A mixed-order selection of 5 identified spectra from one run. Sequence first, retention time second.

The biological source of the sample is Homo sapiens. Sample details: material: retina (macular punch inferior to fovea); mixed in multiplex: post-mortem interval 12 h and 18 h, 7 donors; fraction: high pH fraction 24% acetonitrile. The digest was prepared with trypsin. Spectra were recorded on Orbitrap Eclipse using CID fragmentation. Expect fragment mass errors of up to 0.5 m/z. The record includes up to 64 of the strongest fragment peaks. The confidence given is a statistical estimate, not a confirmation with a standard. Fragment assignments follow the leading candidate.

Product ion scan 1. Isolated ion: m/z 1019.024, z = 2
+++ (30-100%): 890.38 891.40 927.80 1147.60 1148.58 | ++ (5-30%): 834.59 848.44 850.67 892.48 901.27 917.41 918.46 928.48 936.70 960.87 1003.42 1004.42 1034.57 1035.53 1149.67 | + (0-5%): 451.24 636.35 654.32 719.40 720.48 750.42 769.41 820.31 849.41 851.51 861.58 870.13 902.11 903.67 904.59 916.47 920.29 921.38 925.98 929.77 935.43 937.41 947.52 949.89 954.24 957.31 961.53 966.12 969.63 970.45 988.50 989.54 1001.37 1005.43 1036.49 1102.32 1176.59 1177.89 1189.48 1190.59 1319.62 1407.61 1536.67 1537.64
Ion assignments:
m/z 890.38: y7
m/z 1003.42: y8
m/z 1189.48: y10
m/z 719.40: b4
m/z 848.44: b5
m/z 935.43: b6
m/z 1034.57: b7
m/z 1147.60: b8
m/z 1407.61: b10
m/z 1536.67: b11
m/z 917.41: b6-H2O
m/z 720.48: b4 isotope
m/z 849.41: b5 isotope
m/z 1035.53: b7 isotope
m/z 1148.58: b8 isotope
m/z 1537.64: b11 isotope
Putative peptide: [TMTpro]-LDSVESVLPYEYTAF
Estimated confidence: high
RT (min): 106.3

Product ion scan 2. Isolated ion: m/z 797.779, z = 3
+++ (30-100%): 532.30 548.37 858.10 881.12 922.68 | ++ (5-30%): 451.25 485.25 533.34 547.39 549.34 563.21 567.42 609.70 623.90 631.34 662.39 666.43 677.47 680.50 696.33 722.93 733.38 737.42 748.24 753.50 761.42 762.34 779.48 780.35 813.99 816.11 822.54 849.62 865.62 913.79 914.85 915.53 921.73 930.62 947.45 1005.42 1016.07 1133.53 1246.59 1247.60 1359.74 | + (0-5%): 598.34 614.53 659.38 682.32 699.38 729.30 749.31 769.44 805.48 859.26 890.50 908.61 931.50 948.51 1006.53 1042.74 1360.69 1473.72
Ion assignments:
m/z 451.25: y1
m/z 548.37: y2
m/z 677.47: y3
m/z 748.24: y4
m/z 805.48: y5
m/z 865.62: y13(2+)
m/z 662.39: b3
m/z 890.50: b5
m/z 1005.42: b6
m/z 1133.53: b7
m/z 567.42: b7(2+)
m/z 1246.59: b8
m/z 623.90: b8(2+)
m/z 1359.74: b9
m/z 680.50: b9(2+)
m/z 1473.72: b10
m/z 737.42: b10(2+)
m/z 822.54: b12(2+)
m/z 858.10: b13(2+)
m/z 922.68: b14(2+)
m/z 659.38: y3-H2O
m/z 913.79: b14-H2O(2+)
m/z 549.34: y2 isotope
m/z 749.31: y4 isotope
m/z 1006.53: b6 isotope
m/z 1247.60: b8 isotope
m/z 1360.69: b9 isotope
Putative peptide: [TMTpro]-VEEDLDQILNLGAEPK[TMTpro]
Estimated confidence: high
RT (min): 95.1

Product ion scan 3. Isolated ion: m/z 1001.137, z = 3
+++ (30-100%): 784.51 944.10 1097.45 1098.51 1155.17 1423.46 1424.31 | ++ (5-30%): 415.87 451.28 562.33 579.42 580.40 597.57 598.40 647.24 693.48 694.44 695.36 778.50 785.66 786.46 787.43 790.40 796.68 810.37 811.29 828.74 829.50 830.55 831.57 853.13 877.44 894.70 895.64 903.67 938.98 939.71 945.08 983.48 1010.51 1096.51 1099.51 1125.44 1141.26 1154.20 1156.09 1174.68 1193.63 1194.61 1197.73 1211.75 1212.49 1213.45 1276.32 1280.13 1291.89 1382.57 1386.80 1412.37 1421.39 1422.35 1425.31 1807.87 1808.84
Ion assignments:
m/z 451.28: y1
m/z 580.40: y2
m/z 693.48: y3
m/z 830.55: y4
m/z 415.87: y4(2+)
m/z 1174.68: y7
m/z 597.57: y13(3+)
m/z 938.98: y14(2+)
m/z 1096.51: y16(2+)
m/z 1154.20: y17(2+)
m/z 1291.89: y19(2+)
m/z 695.36: b3
m/z 810.37: b4
m/z 1125.44: b6
m/z 1212.49: b7
m/z 1382.57: b9
m/z 784.51: b11(2+)
m/z 1155.17: b17(2+)
m/z 1276.32: b19(2+)
m/z 1194.61: b7-H2O
m/z 1097.45: a6
m/z 1211.75: y18(2+) or b18(2+)
m/z 694.44: y3 isotope
m/z 811.29: b4 isotope
m/z 831.57: y4 isotope
m/z 1213.45: b7 isotope
Putative peptide: [TMTpro]-DC[Carbamidomethyl]DDWESGLNAMEC[Carbamidomethyl]ALHLEK[TMTpro]
Estimated confidence: high
RT (min): 94.4

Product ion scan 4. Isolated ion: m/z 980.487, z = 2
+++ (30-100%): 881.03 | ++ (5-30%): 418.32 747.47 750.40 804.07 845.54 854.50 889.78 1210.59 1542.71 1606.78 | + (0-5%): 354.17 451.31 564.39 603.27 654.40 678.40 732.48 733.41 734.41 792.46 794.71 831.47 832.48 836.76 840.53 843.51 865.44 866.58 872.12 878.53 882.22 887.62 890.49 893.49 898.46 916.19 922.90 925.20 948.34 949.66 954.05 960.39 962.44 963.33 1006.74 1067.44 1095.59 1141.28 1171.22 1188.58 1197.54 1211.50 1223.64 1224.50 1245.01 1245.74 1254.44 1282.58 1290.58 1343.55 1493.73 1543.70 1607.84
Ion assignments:
m/z 354.17: y3
m/z 750.40: y6
m/z 1542.71: y13
m/z 418.32: b1
m/z 678.40: b3
m/z 792.46: b4
m/z 893.49: b5
m/z 1095.59: b7
m/z 1210.59: b8
m/z 1493.73: b10
m/z 1606.78: b11
m/z 732.48: y6-H2O
m/z 962.44: y8-H2O
m/z 1290.58: b9-NH3
m/z 963.33: y8-H2O isotope
m/z 1211.50: b8 isotope
m/z 1543.70: y13 isotope
m/z 1607.84: b11 isotope
Putative peptide: [TMTpro]-LPYNTSDDPWLTAY
Estimated confidence: high
RT (min): 95.2

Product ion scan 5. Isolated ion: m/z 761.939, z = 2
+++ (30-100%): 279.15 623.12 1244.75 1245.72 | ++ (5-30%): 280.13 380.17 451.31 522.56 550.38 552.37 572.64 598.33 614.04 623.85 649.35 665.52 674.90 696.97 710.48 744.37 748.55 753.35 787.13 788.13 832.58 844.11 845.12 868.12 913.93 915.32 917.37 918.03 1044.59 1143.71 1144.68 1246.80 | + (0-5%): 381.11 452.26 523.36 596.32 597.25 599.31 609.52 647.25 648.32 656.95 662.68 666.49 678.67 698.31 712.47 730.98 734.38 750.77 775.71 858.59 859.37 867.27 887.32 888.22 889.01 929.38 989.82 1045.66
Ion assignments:
m/z 279.15: y2
m/z 380.17: y3
m/z 858.59: b5
m/z 1044.59: b7
m/z 1143.71: b8
m/z 1244.75: b9
m/z 647.25: y6-H2O
m/z 381.11: y3 isotope
m/z 1045.66: b7 isotope
Putative peptide: [TMTpro]-VLLLDGEVTPY
Estimated confidence: high
RT (min): 95.1